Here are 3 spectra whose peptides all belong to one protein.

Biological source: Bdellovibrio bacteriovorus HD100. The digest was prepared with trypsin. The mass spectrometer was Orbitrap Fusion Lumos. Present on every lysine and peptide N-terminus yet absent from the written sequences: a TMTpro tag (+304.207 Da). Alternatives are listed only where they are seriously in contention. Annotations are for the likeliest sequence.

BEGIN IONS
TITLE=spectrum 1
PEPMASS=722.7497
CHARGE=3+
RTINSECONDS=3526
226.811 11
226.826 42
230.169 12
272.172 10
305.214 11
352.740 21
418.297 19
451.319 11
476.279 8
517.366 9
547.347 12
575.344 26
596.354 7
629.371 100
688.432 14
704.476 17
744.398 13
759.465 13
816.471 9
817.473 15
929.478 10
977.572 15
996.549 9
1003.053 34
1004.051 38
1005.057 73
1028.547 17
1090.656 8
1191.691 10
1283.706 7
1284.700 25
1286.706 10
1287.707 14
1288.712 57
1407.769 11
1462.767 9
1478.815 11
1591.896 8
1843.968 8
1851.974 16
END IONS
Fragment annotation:
ion	m/z
y2 +PR	272.172
y3 +K	704.476
y3^2	352.740
y6 +SAD	977.572
y7 +L	1090.656
y8 +T	1191.691
y8^2	596.354
y10 +SE	1407.769
y11 +A	1478.815
y12 +L	1591.896
b2 +GN	476.279
b3 +V	575.344
b4 +L	688.432
b5 +A	759.465
b12	1462.767
a3	547.347
intact tag	305.214
Candidates, best first:
1. GNVLASETLSADKPR [very strong, 99%]

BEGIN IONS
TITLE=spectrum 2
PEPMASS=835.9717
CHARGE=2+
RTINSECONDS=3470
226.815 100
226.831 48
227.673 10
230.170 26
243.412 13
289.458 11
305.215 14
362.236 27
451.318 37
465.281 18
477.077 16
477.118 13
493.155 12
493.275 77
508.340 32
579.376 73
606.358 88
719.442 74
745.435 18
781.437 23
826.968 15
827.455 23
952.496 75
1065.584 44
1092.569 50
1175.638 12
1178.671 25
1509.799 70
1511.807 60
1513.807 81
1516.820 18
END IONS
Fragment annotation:
ion	m/z
y1 +K	451.318
y2 +G	508.340
y3 +A	579.376
y5 +SD	781.437
y7 +GN	952.496
y8 +I	1065.584
y9 +I	1178.671
b1 +G	362.236
b2 +M	493.275
b3 +I	606.358
b4 +I	719.442
b8	1092.569
a2	465.281
precursor-H2O^2	826.968
precursor-NH3^2	827.455
intact tag	305.215
Candidates, best first:
1. GMIIGNSDAGK [very strong, 99%]

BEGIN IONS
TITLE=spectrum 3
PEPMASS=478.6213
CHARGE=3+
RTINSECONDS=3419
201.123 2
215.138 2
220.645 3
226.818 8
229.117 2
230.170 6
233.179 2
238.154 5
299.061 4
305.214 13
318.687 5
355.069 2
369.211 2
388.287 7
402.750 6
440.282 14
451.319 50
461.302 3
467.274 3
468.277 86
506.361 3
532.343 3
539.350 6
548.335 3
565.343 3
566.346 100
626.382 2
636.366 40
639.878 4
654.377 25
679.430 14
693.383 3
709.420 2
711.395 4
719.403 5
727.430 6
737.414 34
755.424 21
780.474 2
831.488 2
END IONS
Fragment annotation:
ion	m/z
y1 +K	451.319
y2 +D	566.346
y3 +L	679.430
y4 +T	780.474
b1 +Y	468.277
b3 +VS	654.377
b4 +T	755.424
y2-H2O	548.335
b3-H2O	636.366
b4-H2O	737.414
a1	440.282
a2	539.350
a3	626.382
a4	727.430
internal LD-CO	201.123
internal TL	215.138
internal LD	229.117
intact tag	305.214
Candidates, best first:
1. YVSTLDK [strong, 95%]

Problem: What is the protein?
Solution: Uncharacterized protein (Bd2932, Q6MJ51).

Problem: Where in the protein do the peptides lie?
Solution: YVSTLDK (564-570), GNVLASETLSADKPR (695-709), GMIIGNSDAGK (1032-1042).

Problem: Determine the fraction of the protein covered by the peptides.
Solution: Residue count: 33 covered of 1051 total (3%).